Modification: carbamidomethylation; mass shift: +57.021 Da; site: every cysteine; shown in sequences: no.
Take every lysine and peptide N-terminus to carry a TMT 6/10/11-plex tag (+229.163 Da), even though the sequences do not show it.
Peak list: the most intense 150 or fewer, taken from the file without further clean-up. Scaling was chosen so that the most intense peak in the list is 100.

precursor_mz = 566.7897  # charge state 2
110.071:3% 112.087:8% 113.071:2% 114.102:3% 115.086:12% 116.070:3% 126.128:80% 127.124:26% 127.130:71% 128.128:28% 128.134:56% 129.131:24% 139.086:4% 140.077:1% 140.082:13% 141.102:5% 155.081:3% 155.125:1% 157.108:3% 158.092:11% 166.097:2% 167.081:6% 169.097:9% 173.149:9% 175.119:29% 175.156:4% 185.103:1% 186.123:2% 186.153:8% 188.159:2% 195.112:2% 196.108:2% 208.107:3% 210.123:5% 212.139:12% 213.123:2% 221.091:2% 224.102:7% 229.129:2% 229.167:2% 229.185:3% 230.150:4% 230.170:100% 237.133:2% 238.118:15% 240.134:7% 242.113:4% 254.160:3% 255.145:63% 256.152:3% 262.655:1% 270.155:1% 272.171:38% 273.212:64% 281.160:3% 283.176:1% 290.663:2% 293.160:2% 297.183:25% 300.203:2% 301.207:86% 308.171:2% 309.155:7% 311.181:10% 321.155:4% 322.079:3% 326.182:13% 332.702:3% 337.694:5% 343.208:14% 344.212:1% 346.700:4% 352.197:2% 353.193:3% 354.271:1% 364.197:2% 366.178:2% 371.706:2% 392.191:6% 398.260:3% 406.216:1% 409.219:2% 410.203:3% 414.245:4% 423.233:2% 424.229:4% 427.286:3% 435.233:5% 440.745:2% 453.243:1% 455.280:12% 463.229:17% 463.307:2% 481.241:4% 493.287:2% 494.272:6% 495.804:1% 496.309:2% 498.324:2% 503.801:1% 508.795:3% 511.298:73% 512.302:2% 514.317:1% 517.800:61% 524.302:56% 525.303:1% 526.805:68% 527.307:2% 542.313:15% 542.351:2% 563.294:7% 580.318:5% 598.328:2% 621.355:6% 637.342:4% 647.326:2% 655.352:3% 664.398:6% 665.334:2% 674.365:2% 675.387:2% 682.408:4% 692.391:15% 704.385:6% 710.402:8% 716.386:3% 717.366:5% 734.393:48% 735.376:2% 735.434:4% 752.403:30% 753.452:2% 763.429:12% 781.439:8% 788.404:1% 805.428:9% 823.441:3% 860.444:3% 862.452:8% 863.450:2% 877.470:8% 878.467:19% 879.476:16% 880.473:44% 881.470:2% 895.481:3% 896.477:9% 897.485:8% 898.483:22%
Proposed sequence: APGS(ph)PAAPR
Probability correct: 0.99
PTMs: phosphorylation on S4 | Calculated mass: 1131.5641 Da | Precursor error: +0.7 ppm | Matched intensity: 63% | Bonds covered: 8 of 8 | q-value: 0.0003 | From protein: Neural proliferation differentiation and control protein 1 (NPDC1, Q9NQX5) | Position in protein: 226-234 | Species: Homo sapiens
Fragment matches:
  112.09 imm. R-NH3
  126.13 reporter ion
  127.12 reporter ion
  127.13 reporter ion
  128.13 reporter ion
  128.13 reporter ion
  129.13 reporter ion
  141.10 int PA-CO
  155.08 int PG
  157.11 y1-H2O+
  158.09 y1-NH3+
  169.10 int PA
  175.12 y1+
  230.17 whole tag
  240.13 int PAA
  254.16 y2-H2O+
  255.15 y2-NH3+
  256.15 y5++
  272.17 y2+
  273.21 a1+
  290.66 y6-H3PO4++
  301.21 b1+
  322.08 int PGS(ph)
  326.18 y3-NH3+
  343.21 y3+
  344.21 y3+ isotope
  398.26 b2+
  414.25 y4+
  427.29 a3+
  455.28 b3+
  494.27 y5-NH3+
  511.30 y5+
  512.30 y5+ isotope
  517.80 p-H3PO4++
  524.30 b4-H3PO4+
  525.30 b4-H3PO4+ isotope
  580.32 y6-H3PO4+
  621.36 b5-H3PO4+
  637.34 y7-H3PO4+
  692.39 b6-H3PO4+
  734.39 y8-H3PO4+
  763.43 b7-H3PO4+

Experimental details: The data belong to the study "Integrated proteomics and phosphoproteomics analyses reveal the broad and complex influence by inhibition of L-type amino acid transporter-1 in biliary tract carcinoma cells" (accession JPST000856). Material from Homo sapiens was analysed. Sample details: strain: HuCCT1; material: biliary tract cancer cells; extract: IMAC phosphopeptide enrichment. Peptides were generated by digestion with trypsin. Acquisition instrument: Q Exactive.